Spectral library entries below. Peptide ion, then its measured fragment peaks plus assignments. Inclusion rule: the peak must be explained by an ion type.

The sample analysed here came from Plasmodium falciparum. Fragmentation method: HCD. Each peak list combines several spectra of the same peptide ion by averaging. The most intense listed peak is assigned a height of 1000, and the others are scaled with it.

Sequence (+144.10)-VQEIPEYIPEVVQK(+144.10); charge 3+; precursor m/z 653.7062
136.076 ... 955 [imm. Y]
145.109 ... 234 [tag ion]
171.150 ... 26 [VV-CO internal]
183.150 ... 16 [IP-CO internal]
199.108 ... 352 [PE-CO internal]
199.144 ... 17 [VV internal]
200.140 ... 27 [VQ-CO internal]
201.124 ... 44 [EV-CO internal]
211.108 ... 16 [EV-H2O internal]
211.145 ... 16 [IP internal]
215.140 ... 24 [EI-CO internal]
216.182 ... 39 [a1]
227.103 ... 871 [PE internal]
228.135 ... 46 [VQ internal]
229.119 ... 30 [EV internal]
243.135 ... 20 [EI internal]
244.178 ... 79 [b1]
258.109 ... 49 [QE internal]
291.216 ... 762 [y1]
326.172 ... 352 [PEV internal]
371.194 ... 61 [QEI internal]
372.238 ... 139 [b2]
390.168 ... 71 [PEY internal]
401.265 ... 148 [y2-H2O]
402.248 ... 310 [y2-NH3]
413.253 ... 20 [y6-H2O^2+]
419.275 ... 321 [y2]
422.258 ... 193 [y6^2+]
425.241 ... 67 [PEVV internal]
473.286 ... 78 [a3]
501.281 ... 996 [b3]
518.344 ... 394 [y3]
553.301 ... 19 [PEVVQ internal]
586.372 ... 101 [a4]
597.341 ... 12 [b4-NH3]
614.366 ... 1000 [b4]
617.414 ... 253 [y4]
711.420 ... 24 [b5]
728.446 ... 25 [y5-H2O]
746.457 ... 105 [y5]
812.467 ... 16 [a6]
825.503 ... 11 [y6-H2O]
826.487 ... 18 [y6-NH3]
840.462 ... 234 [b6]
843.509 ... 425 [y6]
975.530 ... 22 [a7]
1003.526 ... 44 [b7]
Confidence: 99%

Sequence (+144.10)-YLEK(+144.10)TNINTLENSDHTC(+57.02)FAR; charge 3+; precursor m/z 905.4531
110.071 ... 658 [imm. H]
136.076 ... 234 [imm. Y]
145.109 ... 511 [tag ion]
175.119 ... 570 [y1]
239.114 ... 125 [HT internal]
246.156 ... 159 [y2]
308.172 ... 244 [b1]
396.184 ... 133 [y6^2+]
421.258 ... 113 [b2]
497.217 ... 125 [y8^2+]
519.298 ... 875 [b6^2+]
553.256 ... 257 [y4]
575.840 ... 438 [b7^2+]
632.862 ... 1000 [b8^2+]
654.305 ... 365 [y5]
674.380 ... 652 [b9-H2O^2+]
675.299 ... 131 [y11^2+]
683.386 ... 577 [b9^2+]
731.421 ... 197 [b10-NH3^2+]
791.362 ... 642 [y6]
804.449 ... 240 [b11^2+]
805.467 ... 137 [b4-NH3]
822.494 ... 108 [b4]
899.448 ... 289 [precursor-H2O^3+]
899.780 ... 672 [precursor-NH3^3+]
993.423 ... 247 [y8]
1037.588 ... 148 [b6]
1107.466 ... 307 [y9]
1195.581 ... 184 [y19-NH3^2+]
1236.505 ... 409 [y10]
1349.593 ... 187 [y11]
1450.646 ... 133 [y12]
Confidence: 99%

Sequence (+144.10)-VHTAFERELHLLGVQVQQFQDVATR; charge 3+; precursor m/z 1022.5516
110.071 ... 358 [imm. H]
145.109 ... 341 [tag ion]
175.119 ... 227 [y1]
216.183 ... 155 [a1]
227.176 ... 65 [LL internal]
228.135 ... 91 [VQ internal]
244.178 ... 168 [b1]
251.151 ... 66 [LH internal]
272.161 ... 232 [VAT internal]
286.140 ... 52 [DVA internal]
347.204 ... 151 [y3]
381.238 ... 94 [b2]
446.272 ... 430 [y4]
464.274 ... 47 [b3-H2O]
553.323 ... 82 [b4]
557.794 ... 63 [b8^2+]
561.297 ... 114 [y5]
614.335 ... 171 [b9^2+]
682.864 ... 1000 [b10^2+]
689.359 ... 136 [y6]
700.386 ... 48 [b5]
739.406 ... 524 [b11^2+]
787.435 ... 98 [b12-NH3^2+]
795.948 ... 331 [b12^2+]
815.953 ... 47 [b13-NH3^2+]
824.460 ... 555 [b13^2+]
836.425 ... 178 [y7]
873.993 ... 158 [b14^2+]
874.495 ... 247 [b14^2+ iso1]
938.023 ... 344 [b15^2+]
947.462 ... 66 [y8-NH3]
964.483 ... 169 [y8]
987.563 ... 152 [b16^2+]
1016.883 ... 274 [precursor-NH3^3+]
1051.582 ... 97 [b17^2+]
1075.524 ... 84 [y9-NH3]
1092.542 ... 237 [y9]
1191.612 ... 251 [y10]
1227.658 ... 136 [b9]
1257.174 ... 84 [y21^2+]
1292.687 ... 85 [y22^2+]
1310.694 ... 54 [b21^2+]
1319.666 ... 143 [y11]
1334.692 ... 56 [y23-NH3^2+]
1343.206 ... 118 [y23^2+]
1343.705 ... 241 [y23^2+ iso1]
1364.719 ... 74 [b10]
1411.740 ... 175 [y24^2+]
1418.735 ... 50 [y12]
1475.760 ... 184 [y13]
Confidence: 99%